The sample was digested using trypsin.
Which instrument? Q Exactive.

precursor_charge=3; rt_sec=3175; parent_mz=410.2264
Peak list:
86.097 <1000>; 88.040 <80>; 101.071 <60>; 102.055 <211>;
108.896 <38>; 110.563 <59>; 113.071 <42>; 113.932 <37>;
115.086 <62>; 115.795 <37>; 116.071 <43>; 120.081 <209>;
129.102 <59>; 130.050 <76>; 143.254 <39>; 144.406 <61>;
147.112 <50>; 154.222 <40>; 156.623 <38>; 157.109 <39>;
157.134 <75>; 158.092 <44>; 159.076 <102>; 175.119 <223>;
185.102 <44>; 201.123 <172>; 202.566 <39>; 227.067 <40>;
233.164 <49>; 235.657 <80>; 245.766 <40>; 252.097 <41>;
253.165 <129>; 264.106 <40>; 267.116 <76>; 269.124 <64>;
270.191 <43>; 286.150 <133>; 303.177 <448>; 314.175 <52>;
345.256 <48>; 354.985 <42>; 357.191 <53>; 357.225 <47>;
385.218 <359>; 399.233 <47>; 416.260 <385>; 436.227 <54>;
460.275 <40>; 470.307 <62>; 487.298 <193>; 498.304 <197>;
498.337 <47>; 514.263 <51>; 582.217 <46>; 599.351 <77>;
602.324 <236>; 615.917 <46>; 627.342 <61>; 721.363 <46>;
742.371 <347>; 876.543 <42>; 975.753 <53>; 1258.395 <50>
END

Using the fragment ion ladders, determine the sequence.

A precursor at m/z 410.2264 with charge 3+ means a neutral mass of 1227.657 Da.

y ions read from the C-terminal end; the starting point is water plus a proton (19.018):
y1 175.119: +156.101 = R
y2 303.177: +128.058 = Q
y3 416.260: +113.083 = L/I
y4 487.298: +71.038 = A
y5 602.324: +115.026 = D
From the last y ion up to MH+: 626.34 = a gap, left open

b series, read from the N-terminus, beginning at a proton (1.007):
b2 270.191: +269.184 = a gap that fits L/I + R (order open)
b3 385.218: +115.027 = D
b4 498.304: +113.086 = L/I
b5 627.342: +129.038 = E
b6 742.371: +115.029 = D

That gives (269.184 Da)DLEDALQR; these steps do not settle the rest. I and L are not distinguished.

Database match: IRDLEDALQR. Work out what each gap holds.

- IR: calculated 269.185, observed 269.184
Its calculated mass is 1227.657 Da, and the precursor gives 1227.657.

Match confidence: secure, 99%
Peak labels: [(86.097, "immonium L/I"), (303.177, "y2"), (416.260, "y3"), (385.218, "b3"), (742.371, "b6"), (602.324, "y5"), (175.119, "y1"), (102.055, "immonium E"), (498.304, "b4"), (487.298, "y4"), (286.150, "y2-NH3"), (253.165, "b2-NH3"), (88.040, "immonium D"), (599.351, "a5"), (470.307, "a4"), (627.342, "b5"), (101.071, "immonium Q"), (314.175, "b5++"), (514.263, "internal RDLE"), (357.225, "a3"), (399.233, "y3-NH3"), (158.092, "y1-NH3"), (270.191, "b2"), (157.109, "y1-H2O")]